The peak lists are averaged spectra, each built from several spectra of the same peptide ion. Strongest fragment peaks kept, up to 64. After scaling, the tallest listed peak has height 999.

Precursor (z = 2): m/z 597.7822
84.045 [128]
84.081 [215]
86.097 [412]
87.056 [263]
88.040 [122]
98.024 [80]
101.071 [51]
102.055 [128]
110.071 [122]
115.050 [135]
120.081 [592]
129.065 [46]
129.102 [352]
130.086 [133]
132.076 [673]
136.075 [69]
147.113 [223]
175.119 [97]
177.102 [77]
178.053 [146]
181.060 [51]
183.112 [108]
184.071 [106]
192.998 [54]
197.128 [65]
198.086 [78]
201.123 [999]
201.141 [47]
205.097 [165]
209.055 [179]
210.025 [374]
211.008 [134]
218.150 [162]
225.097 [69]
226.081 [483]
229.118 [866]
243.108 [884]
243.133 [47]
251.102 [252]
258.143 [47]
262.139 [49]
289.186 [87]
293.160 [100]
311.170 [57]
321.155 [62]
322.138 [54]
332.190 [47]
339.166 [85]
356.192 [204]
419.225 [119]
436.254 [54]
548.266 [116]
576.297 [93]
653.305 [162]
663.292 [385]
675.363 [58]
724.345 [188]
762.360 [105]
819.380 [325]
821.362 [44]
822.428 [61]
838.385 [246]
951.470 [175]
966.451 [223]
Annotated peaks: y1 +K = 147.113, y2 +A = 218.150, y3 +A = 289.186, y4 +F = 436.254, y6 +GC[Carbamidomethyl] = 653.305, y7 +A = 724.345, b2 +NQ = 243.108, b3 +L = 356.192, y1-H2O = 129.102, y1-NH3 = 130.086, y2-NH3 = 201.123, y4-NH3 = 419.225, b2-H2O = 225.097, b2-NH3 = 226.081, b3-NH3 = 339.166, a1 = 87.056, int. AG = 129.065, int. LN[Deamidated] = 229.118, imm. Q-NH3 = 84.045, imm. K-NH3 = 84.081, imm. L/I = 86.097, imm. Q = 101.071, imm. F = 120.081
Peptide call: NQLN[Deamidated]AGC[Carbamidomethyl]FAAK - 95%
PTMs: deamidation on N4 and carbamidomethylation on C7; Order not fixed by the main ion series: N1-Q2, G6-C7

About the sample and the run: The material is from Escherichia coli. Fragmented by HCD.